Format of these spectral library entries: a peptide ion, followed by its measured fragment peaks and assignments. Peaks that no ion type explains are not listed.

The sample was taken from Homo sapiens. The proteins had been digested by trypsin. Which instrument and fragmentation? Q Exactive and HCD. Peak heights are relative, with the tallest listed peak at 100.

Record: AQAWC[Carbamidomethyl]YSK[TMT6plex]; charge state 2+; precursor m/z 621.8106
* 133.043|24 (Imm-C(cam))
* 136.076|3 (Imm-Y)
* 159.092|28 (Imm-W)
* 172.108|2 (a2)
* 183.076|30 (b2-NH3)
* 200.103|89 (b2)
* 230.129|14 (int(AW-CO))
* 230.170|74 (intact tag)
* 254.113|7 (b3-NH3)
* 258.123|14 (int(AW))
* 271.140|41 (b3)
* 319.123|2 (int(WC[Carbamidomethyl]-CO))
* 347.117|3 (int(WC[Carbamidomethyl]))
* 359.249|2 (y1-NH3)
* 376.276|100 (y1)
* 384.699|2 (y4-H2O^2+)
* 429.224|5 (a4)
* 445.297|3 (y2-H2O)
* 457.220|2 (b4)
* 463.308|75 (y2)
* 608.361|3 (y3-H2O)
* 626.372|75 (y3)
* 786.402|80 (y4)
* 972.479|16 (y5)
* 1043.514|18 (y6)
Assignment confidence: 0.99

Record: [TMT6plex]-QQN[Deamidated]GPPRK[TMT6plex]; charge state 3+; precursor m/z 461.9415
* 230.170|55 (intact tag)
* 330.234|7 (a1)
* 355.232|6 (y4-NH3^2+)
* 358.229|15 (b1)
* 376.276|46 (y1)
* 383.743|5 (y5-NH3^2+)
* 392.256|100 (y5^2+)
* 486.288|10 (b2)
* 601.315|54 (b3)
* 612.403|25 (y3-NH3)
* 658.333|22 (b4)
Assignment confidence: 0.99

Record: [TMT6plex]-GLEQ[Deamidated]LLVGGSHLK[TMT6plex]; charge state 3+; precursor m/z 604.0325
* 157.097|2 (int(VG))
* 197.103|3 (int(SH-CO))
* 207.088|2 (int(SH-H2O))
* 215.139|2 (int(LE-CO))
* 223.155|5 (int(HL-CO))
* 225.098|7 (int(SH))
* 230.170|24 (intact tag)
* 241.082|2 (int(EQ[Deamidated]-H2O))
* 243.134|2 (int(LE))
* 251.150|6 (int(HL))
* 259.093|2 (int(EQ[Deamidated]))
* 282.119|3 (int(GSH))
* 287.192|6 (b1)
* 313.713|23 (y3^2+)
* 339.142|5 (int(GGSH))
* 348.223|2 (y4-H2O^2+)
* 357.229|5 (y4^2+)
* 372.281|5 (a2)
* 376.276|71 (y1)
* 385.740|3 (y5^2+)
* 400.276|10 (b2)
* 405.246|2 (y6-H2O^2+)
* 414.250|12 (y6^2+)
* 463.784|7 (y7^2+)
* 489.360|69 (y2)
* 501.323|4 (a3)
* 529.319|24 (b3)
* 626.419|15 (y3)
* 630.366|13 (a4)
* 658.361|100 (b4)
* 661.370|2 (b11^2+)
* 713.452|6 (y4)
* 743.450|16 (a5)
* 770.476|9 (y5)
* 771.445|97 (b5)
* 809.482|3 (y6-H2O)
* 827.494|39 (y6)
* 856.534|7 (a6)
* 884.529|49 (b6)
* 908.553|2 (y7-H2O)
* 926.563|15 (y7)
* 955.604|2 (a7)
* 983.598|11 (b7)
* 1039.647|4 (y8)
* 1040.621|5 (b8)
* 1097.641|6 (b9)
* 1156.672|3 (a10)
* 1166.665|4 (b10-H2O)
* 1184.673|6 (b10)
Assignment confidence: 0.99

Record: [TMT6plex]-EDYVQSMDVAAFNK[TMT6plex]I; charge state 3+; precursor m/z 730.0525
* 120.081|24 (Imm-F)
* 136.076|10 (Imm-Y)
* 143.082|7 (int(AA))
* 171.113|6 (int(VA))
* 187.108|11 (int(DV-CO))
* 191.085|13 (int(SM-CO))
* 215.103|5 (int(DV))
* 219.080|15 (int(SM))
* 228.135|4 (int(VQ))
* 230.171|89 (intact tag)
* 247.075|12 (int(MD))
* 262.119|4 (int(FN))
* 286.141|4 (int(DVA))
* 334.107|29 (int(SMD))
* 359.213|7 (b1)
* 462.166|11 (int(QSMD))
* 472.309|12 (int(NK[TMT6plex]))
* 474.241|55 (b2)
* 489.361|34 (y2)
* 586.377|5 (y3-NH3)
* 603.404|47 (y3)
* 609.309|10 (a3)
* 619.376|6 (int(FNK[TMT6plex]))
* 637.305|100 (b3)
* 690.413|5 (int(AFNK[TMT6plex]))
* 708.375|13 (a4)
* 733.451|7 (y4-NH3)
* 736.373|97 (b4)
* 750.473|48 (y4)
* 804.485|3 (y5-NH3)
* 821.510|36 (y5)
* 836.438|8 (a5)
* 864.432|63 (b5)
* 892.548|27 (y6)
* 923.472|3 (a6)
* 933.454|22 (b6-H2O)
* 951.465|24 (b6)
* 991.612|5 (y7)
* 1082.496|5 (b7)
* 1106.642|5 (y8)
* 1179.523|3 (b8-H2O)
* 1180.501|4 (b8-NH3)
* 1197.532|64 (b8)
Assignment confidence: 0.99

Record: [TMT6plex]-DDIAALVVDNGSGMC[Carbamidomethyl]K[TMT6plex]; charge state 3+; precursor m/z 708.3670
* 230.170|52 (intact tag)
* 300.156|7 (int(DIA))
* 345.197|4 (b1)
* 376.275|89 (y1)
* 460.224|19 (b2)
* 536.307|39 (y2)
* 573.308|15 (b3)
* 616.349|3 (a4)
* 644.345|40 (b4)
* 667.347|10 (y3)
* 687.388|6 (a5)
* 715.382|100 (b5)
* 724.367|22 (y4)
* 800.472|7 (a6)
* 811.400|9 (y5)
* 828.466|64 (b6)
* 868.422|11 (y6)
* 927.535|20 (b7)
* 982.464|6 (y7)
* 1080.464|5 (y8-NH3)
* 1097.491|6 (y8)
* 1179.533|4 (y9-NH3)
* 1196.561|3 (y9)
Assignment confidence: 0.99